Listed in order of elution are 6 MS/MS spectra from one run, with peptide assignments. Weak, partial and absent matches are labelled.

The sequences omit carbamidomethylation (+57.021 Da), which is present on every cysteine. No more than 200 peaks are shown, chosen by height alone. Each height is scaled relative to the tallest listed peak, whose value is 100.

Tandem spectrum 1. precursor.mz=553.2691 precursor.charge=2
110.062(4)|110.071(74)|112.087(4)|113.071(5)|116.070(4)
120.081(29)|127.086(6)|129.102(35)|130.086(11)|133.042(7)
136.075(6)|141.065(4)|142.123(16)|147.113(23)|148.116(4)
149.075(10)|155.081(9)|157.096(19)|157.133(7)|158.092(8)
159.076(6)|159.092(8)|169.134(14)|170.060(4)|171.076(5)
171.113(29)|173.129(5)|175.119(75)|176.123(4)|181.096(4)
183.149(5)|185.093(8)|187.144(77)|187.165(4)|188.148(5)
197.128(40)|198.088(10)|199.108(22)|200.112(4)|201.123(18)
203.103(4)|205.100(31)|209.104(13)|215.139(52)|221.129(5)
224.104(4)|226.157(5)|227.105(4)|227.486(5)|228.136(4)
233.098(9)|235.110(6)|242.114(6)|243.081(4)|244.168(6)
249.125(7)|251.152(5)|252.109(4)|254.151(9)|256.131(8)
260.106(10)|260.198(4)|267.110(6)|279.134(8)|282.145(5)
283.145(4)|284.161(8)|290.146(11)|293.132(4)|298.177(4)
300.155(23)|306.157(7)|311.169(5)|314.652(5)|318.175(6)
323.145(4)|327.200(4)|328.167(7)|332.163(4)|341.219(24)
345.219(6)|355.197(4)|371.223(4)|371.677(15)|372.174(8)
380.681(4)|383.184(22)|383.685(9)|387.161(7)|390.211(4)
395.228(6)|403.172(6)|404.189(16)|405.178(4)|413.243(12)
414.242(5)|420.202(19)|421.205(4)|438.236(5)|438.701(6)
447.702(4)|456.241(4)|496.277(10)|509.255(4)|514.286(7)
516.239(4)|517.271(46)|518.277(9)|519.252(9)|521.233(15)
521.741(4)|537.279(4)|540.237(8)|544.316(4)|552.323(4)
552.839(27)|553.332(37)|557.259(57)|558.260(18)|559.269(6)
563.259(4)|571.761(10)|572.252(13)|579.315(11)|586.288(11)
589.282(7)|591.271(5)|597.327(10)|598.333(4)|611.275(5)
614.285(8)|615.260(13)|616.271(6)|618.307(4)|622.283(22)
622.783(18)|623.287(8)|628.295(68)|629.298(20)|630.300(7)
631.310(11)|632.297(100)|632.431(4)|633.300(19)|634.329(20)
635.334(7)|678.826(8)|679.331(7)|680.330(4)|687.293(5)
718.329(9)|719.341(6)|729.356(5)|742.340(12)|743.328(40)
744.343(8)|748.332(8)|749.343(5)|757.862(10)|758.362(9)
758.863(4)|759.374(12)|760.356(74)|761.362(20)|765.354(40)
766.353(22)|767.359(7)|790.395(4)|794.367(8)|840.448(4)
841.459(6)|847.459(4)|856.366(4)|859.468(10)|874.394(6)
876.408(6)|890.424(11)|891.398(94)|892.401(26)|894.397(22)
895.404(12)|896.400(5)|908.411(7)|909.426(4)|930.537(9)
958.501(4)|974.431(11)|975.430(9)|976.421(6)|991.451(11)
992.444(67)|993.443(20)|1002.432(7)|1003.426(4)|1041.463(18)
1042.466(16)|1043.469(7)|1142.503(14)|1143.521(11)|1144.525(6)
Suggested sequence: LTMQN[Deamidated]LNDR
Certainty: low, 50%
Other contenders: ITMQN[Deamidated]LNDR - low, 50%
Ions assigned (top candidate):
112.087,imm. R-NH3
158.092,y1-NH3
175.119,y1
176.123,y1 M+1
187.144,a2
188.148,a2 M+1
197.128,b2-H2O
215.139,b2
290.146,y2
328.167,b3-H2O
371.677,y6-H2O++
380.681,y6++
387.161,y3-NH3
404.189,y3
517.271,y4
518.277,y4 M+1
614.285,y5-H2O
632.297,y5
633.300,y5 M+1
742.340,y6-H2O
743.328,y6-NH3
760.356,y6
761.362,y6 M+1
891.398,y7
892.401,y7 M+1
974.431,y8-H2O
975.430,y8-H2O M+1
992.444,y8
993.443,y8 M+1

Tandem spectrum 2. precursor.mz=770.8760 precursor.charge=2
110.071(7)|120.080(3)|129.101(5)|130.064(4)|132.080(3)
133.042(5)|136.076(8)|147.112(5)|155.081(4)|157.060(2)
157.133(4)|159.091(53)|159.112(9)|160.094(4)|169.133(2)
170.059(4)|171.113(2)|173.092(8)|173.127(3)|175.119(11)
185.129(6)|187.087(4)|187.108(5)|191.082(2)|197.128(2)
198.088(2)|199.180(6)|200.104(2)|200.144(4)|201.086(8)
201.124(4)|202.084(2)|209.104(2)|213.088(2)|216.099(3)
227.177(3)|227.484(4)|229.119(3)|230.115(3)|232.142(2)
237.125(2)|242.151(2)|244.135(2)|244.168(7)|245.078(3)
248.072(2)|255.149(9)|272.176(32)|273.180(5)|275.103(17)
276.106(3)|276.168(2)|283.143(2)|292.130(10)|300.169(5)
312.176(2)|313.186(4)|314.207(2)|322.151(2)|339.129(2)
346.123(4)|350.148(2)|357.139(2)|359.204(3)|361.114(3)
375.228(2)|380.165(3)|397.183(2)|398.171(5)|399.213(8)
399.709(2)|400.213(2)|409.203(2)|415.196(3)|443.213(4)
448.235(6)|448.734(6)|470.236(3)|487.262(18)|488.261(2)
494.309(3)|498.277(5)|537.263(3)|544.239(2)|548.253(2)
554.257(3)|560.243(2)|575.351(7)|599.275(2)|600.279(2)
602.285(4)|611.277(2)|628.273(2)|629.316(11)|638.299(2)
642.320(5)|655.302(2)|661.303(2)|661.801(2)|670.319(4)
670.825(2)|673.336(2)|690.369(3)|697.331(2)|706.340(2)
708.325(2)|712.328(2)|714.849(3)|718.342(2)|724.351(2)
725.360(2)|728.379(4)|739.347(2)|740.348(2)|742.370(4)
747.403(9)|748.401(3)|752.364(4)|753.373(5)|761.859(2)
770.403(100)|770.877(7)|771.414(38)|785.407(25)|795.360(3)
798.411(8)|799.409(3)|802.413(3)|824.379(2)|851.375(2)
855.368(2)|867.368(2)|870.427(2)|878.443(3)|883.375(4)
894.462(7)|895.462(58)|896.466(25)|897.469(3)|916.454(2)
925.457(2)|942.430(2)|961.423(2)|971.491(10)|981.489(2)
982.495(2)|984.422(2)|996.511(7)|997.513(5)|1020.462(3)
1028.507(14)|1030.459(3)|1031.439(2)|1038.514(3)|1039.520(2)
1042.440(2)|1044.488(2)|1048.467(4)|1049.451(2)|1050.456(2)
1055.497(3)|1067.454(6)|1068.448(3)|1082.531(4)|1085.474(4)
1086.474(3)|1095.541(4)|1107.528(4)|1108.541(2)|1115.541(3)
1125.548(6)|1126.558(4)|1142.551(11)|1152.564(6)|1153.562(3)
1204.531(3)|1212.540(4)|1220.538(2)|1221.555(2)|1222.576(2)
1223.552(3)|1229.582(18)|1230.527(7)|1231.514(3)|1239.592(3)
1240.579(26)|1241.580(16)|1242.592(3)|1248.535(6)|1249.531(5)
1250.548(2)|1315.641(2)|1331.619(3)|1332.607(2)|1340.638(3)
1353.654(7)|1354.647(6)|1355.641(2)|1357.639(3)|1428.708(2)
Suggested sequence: unknown

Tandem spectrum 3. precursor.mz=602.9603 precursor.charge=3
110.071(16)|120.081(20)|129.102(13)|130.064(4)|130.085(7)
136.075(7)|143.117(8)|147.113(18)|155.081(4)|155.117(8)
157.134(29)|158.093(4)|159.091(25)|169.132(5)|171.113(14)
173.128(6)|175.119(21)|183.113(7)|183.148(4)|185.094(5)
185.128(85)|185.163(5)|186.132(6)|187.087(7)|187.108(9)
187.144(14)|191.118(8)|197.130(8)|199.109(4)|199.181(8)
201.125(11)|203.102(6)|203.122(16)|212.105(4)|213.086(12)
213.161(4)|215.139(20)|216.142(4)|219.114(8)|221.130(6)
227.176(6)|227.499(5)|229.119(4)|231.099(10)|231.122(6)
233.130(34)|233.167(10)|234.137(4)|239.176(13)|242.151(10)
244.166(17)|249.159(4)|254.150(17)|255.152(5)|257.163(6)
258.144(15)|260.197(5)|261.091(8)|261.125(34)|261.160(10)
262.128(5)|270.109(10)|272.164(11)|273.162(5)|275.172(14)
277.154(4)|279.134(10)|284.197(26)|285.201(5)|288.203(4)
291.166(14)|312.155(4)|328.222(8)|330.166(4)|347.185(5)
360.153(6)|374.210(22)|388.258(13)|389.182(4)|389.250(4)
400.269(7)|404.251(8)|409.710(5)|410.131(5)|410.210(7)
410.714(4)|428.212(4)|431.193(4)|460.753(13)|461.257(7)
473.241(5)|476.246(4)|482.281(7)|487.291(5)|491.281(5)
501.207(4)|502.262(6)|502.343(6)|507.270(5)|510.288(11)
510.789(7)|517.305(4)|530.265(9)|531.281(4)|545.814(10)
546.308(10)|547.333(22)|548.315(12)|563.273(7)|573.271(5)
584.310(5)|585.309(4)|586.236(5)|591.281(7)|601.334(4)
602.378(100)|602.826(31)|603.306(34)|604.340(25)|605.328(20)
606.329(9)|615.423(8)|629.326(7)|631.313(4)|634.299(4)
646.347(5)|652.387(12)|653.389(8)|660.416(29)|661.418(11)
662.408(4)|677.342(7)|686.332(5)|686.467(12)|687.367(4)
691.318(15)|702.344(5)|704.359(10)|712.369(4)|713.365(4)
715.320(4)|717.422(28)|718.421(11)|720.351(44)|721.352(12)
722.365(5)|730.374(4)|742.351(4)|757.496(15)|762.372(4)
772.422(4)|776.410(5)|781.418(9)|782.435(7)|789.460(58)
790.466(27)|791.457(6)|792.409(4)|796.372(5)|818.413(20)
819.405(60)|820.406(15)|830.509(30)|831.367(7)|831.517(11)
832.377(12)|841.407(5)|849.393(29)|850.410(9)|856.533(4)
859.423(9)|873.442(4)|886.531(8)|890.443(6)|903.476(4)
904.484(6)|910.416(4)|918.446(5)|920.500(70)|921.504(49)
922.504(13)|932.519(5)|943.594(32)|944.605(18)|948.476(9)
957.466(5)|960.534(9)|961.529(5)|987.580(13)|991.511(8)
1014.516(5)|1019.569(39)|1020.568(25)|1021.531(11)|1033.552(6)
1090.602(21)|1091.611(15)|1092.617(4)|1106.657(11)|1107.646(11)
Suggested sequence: GPDFLVTEVEN[Deamidated]GGSLGSK
Certainty: high, 90%
Other contenders: -
Elemental formula: C78H123N19O30 | Share of listed intensity explained: 12%
Ions assigned:
120.081,imm. F
129.102,y1-H2O
130.085,y1-NH3
147.113,y1
155.081,b2
270.109,b3
291.166,y3
404.251,y4
491.281,y5
530.265,b5
531.281,y6-NH3
548.315,y6
601.334,a6
605.328,y7
606.329,y7 M+1
629.326,b6
702.344,y8-H2O
712.369,b7-H2O
720.351,y8
721.352,y8 M+1
730.374,b7
832.377,y9-NH3
841.407,b8-H2O
849.393,y9
859.423,b8
948.476,y10

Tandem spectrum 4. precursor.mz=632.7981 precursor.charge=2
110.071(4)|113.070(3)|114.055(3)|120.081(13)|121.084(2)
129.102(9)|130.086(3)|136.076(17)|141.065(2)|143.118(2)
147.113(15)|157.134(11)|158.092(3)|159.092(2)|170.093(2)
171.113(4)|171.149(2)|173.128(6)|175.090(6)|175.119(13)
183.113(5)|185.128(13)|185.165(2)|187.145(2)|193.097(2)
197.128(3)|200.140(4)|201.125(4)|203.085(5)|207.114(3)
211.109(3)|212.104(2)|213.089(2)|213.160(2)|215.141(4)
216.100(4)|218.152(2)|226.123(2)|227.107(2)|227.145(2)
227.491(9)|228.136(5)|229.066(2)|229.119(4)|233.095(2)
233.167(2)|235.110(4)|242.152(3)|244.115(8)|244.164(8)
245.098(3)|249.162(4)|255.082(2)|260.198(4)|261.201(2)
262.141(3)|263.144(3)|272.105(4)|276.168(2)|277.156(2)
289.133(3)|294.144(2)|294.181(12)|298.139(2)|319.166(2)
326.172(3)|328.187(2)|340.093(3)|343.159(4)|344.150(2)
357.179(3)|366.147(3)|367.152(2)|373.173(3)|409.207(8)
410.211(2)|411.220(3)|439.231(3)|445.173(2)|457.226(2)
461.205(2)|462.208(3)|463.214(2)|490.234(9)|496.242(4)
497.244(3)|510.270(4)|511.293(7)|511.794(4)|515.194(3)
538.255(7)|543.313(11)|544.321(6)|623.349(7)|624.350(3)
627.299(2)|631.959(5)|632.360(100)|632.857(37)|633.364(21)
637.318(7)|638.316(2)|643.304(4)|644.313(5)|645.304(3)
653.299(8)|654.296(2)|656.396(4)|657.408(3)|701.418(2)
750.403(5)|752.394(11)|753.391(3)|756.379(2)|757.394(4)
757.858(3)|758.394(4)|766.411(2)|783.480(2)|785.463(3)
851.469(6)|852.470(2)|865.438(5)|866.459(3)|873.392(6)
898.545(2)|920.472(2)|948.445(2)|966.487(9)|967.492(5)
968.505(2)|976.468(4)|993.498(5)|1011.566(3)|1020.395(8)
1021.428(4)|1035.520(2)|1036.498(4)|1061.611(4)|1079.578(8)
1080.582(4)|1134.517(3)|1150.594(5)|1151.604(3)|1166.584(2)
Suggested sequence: [Delta:H(2)C(2)]-NMQDLVEDFK
Certainty: high, 90%
Other contenders: -
Share of listed intensity explained: 18%
Ions assigned:
113.070,a1
120.081,imm. F
121.084,imm. F M+1
129.102,y1-H2O
130.086,y1-NH3
141.065,b1
147.113,y1
244.115,a2
255.082,b2-NH3
272.105,b2
276.168,y2-H2O
277.156,y2-NH3
294.181,y2
319.166,y5++
328.187,int DLV
357.179,int QDL
409.207,y3
410.211,y3 M+1
457.226,int DLVE
515.194,b4
538.255,y4
637.318,y5
638.316,y5 M+1
750.403,y6
865.438,y7
976.468,y8-NH3
993.498,y8

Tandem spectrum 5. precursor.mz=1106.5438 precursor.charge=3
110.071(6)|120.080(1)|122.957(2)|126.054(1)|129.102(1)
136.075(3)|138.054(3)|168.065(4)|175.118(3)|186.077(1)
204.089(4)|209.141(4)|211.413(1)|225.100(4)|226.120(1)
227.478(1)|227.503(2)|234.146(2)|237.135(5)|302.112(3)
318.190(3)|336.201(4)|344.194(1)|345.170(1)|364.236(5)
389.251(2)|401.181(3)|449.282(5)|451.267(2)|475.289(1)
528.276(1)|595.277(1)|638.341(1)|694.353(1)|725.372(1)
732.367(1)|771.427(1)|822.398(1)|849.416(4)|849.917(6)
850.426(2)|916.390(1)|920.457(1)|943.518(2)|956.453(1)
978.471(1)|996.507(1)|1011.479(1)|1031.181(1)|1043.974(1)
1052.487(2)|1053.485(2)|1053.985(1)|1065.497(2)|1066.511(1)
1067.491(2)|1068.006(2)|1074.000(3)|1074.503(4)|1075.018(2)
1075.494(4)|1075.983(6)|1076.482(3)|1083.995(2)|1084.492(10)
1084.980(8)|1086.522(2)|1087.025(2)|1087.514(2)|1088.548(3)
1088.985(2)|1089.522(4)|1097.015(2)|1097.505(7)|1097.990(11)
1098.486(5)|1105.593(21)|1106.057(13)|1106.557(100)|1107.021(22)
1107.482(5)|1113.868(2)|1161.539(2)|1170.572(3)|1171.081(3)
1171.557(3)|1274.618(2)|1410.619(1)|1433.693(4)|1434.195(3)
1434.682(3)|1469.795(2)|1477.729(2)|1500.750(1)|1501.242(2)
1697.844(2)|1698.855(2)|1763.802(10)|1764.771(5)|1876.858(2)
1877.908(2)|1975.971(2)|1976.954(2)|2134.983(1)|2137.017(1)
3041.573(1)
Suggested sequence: IIHSPLTICFPEYTGANKYDEAASYIQSK picked at isotope +1
Certainty: high, 90%
Other contenders: -
Elemental formula: C150H226N36O47S | Share of listed intensity explained: 8% | Protein match: Guanine nucleotide-binding protein G(i) subunit alpha-2 (GNAI2, F6RQC9) | Residues: 360-388
Ions assigned:
110.071,imm. H
120.080,imm. F
129.102,y1-H2O
136.075,imm. Y
234.146,y2
344.194,y3-H2O
364.236,b3
451.267,b4
475.289,y4
996.507,y9
1068.006,y19++
1433.693,y25++
1434.195,y25++ M+1
2134.983,y19

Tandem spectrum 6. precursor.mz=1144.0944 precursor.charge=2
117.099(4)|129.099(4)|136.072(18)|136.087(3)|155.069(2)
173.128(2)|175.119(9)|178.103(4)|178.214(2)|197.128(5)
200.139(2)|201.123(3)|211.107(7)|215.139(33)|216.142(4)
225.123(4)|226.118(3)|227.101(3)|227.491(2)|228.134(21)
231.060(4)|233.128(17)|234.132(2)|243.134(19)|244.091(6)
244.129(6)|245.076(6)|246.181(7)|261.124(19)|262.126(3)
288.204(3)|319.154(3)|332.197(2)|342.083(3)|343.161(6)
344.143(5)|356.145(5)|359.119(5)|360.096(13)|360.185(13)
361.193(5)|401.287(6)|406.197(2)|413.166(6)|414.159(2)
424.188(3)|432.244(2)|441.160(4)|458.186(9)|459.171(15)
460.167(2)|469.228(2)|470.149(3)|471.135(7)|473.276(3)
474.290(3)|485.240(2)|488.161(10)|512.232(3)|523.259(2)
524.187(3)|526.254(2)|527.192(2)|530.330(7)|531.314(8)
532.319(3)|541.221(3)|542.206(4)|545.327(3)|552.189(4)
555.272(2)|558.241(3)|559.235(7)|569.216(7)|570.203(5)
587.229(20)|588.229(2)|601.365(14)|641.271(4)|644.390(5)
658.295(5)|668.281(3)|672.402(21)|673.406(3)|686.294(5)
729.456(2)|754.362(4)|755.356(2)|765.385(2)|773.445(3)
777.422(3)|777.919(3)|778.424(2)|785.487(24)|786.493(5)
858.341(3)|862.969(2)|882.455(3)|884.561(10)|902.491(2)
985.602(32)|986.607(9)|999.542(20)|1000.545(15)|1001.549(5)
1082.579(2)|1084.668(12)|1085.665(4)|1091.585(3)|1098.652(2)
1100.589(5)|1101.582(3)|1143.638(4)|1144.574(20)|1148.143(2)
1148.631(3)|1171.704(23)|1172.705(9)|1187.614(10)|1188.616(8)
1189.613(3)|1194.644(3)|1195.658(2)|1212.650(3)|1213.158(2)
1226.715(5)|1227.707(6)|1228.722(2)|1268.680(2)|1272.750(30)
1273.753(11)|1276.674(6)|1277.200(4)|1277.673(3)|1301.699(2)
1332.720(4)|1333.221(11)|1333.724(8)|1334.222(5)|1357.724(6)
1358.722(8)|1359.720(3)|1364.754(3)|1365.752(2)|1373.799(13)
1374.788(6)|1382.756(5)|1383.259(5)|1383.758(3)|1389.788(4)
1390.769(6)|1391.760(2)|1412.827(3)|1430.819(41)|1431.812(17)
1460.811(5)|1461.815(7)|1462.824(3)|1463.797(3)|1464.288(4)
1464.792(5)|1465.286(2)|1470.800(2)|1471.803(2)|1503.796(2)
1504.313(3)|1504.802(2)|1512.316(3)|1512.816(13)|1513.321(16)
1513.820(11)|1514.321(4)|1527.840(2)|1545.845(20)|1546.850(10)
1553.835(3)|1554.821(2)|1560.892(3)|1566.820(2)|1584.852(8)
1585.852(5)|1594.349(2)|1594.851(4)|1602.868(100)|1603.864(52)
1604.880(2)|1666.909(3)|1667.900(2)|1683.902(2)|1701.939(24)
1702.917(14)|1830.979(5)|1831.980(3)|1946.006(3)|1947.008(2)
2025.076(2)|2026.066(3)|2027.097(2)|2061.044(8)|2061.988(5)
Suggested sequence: not identified

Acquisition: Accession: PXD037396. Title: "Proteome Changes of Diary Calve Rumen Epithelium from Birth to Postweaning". Source organism: Bos taurus. Experimental condition: strain: Holstein; material: rumen epithelium. Protease: trypsin. Fragmentation was carried out by HCD, with Q Exactive HF as the instrument.